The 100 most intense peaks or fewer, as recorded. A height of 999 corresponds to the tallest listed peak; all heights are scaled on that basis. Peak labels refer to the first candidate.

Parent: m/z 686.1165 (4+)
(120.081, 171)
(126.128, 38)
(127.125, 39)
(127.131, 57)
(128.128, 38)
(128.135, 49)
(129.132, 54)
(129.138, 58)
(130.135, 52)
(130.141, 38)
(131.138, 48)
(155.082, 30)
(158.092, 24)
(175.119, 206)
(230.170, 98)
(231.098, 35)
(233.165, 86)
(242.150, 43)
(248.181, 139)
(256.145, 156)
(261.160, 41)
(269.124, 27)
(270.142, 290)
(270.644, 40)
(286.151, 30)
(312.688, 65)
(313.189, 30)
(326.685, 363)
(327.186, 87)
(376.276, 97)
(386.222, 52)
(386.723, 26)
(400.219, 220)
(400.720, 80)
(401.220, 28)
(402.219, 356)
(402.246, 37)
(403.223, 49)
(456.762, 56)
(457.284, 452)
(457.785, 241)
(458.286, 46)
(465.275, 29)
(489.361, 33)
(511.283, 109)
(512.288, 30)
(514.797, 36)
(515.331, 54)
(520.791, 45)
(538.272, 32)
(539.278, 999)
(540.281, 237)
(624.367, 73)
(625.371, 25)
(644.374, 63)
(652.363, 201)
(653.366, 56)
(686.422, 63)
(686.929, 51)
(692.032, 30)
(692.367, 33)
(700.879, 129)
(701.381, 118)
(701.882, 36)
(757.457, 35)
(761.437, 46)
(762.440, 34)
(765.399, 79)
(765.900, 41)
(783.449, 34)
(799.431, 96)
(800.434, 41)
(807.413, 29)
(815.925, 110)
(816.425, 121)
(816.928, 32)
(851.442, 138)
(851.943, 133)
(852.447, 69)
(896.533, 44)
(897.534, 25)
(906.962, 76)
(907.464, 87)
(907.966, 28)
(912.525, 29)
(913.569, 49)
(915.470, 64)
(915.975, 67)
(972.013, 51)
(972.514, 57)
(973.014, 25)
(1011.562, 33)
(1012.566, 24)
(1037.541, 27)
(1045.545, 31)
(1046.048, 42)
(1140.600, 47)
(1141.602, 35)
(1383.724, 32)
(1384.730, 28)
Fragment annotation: 175.12 = y(1) +R | 402.25 = y(3) +VQ | 515.33 = y(4) +I | 644.37 = y(5) +E | 457.28 = y(7)++ +IR | 514.80 = y(8)++ +D | 700.88 = y(12)++ | 765.40 = y(13)++ +E | 815.93 = y(14)++ +T | 851.44 = y(15)++ +A | 915.47 = y(16)++ +Q | 972.01 = y(17)++ +L | 1045.55 = y(18)++ +F | 402.22 = b(2) +(tmt)-GD | 539.28 = b(3) +H | 270.14 = b(3)++ | 652.36 = b(4) +I | 326.69 = b(4)++ | 799.43 = b(5) +F | 400.22 = b(5)++ | 456.76 = b(6)++ +L | 520.79 = b(7)++ +Q | 158.09 = y(1)-NH3 | 286.15 = y(2)-NH3 | 783.45 = y(6)-NH3 | 896.53 = y(7)-NH3 | 1011.56 = y(8)-NH3 | 1140.60 = y(9)-NH3 | 1383.72 = y(12)-NH3 | 807.41 = y(14)-NH3++ | 906.96 = y(16)-NH3++ | 511.28 = a(3) | 624.37 = a(4) | 231.10 = TE internal | 233.17 = IF-CO internal | 242.15 = LQ internal | 261.16 = IF internal | 313.19 = LQA internal | 120.08 = imm. F | 230.17 = intact tag | 126.13 = reporter ion | 127.13 = reporter ion | 127.13 = reporter ion | 128.13 = reporter ion | 128.14 = reporter ion | 129.13 = reporter ion | 129.14 = reporter ion | 130.14 = reporter ion | 130.14 = reporter ion | 131.14 = reporter ion | 270.64 = b(3)++ M+1 | 327.19 = b(4)++ M+1 | 400.72 = b(5)++ M+1 | 401.22 = b(5)++ M+2 | 403.22 = b(2) M+1 | 457.79 = y(7)++ M+1 | 458.29 = y(7)++ M+2 | 512.29 = a(3) M+1 | 540.28 = b(3) M+1 | 625.37 = a(4) M+1 | 653.37 = b(4) M+1 | 701.38 = y(12)++ M+1 | 701.88 = y(12)++ M+2 | 765.90 = y(13)++ M+1 | 800.43 = b(5) M+1 | 816.43 = y(14)++ M+1 | 816.93 = y(14)++ M+2 | 851.94 = y(15)++ M+1 | 852.45 = y(15)++ M+2 | 897.53 = y(7)-NH3 M+1 | 907.46 = y(16)-NH3++ M+1 | 907.97 = y(16)-NH3++ M+2 | 915.98 = y(16)++ M+1 | 972.51 = y(17)++ M+1 | 973.01 = y(17)++ M+2 | 1012.57 = y(8)-NH3 M+1 | 1046.05 = y(18)++ M+1 | 1141.60 = y(9)-NH3 M+1 | 1384.73 = y(12)-NH3 M+1
Best hit: (tmt)-GDHIFLQATEGSVEDIREIVQR
Chance of being right: 99%
Chemical formula: C116[13C]4H194N33[15N]O39
Theoretical neutral mass: 2740.4347 Da
Matched intensity: 87%
Protein's organism: Homo sapiens

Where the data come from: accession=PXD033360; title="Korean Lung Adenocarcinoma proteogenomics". Source species: Homo sapiens. Experimental condition: material: lung tissue; clinical group: never-smoker lung adenocarcinoma without EGFR or ALK alteration; extract: tryptic peptides, high-pH reversed-phase fraction, global proteome; fraction: 5. The sample was digested using trypsin. The measurements used Q Exactive as the mass spectrometer and HCD for fragmentation.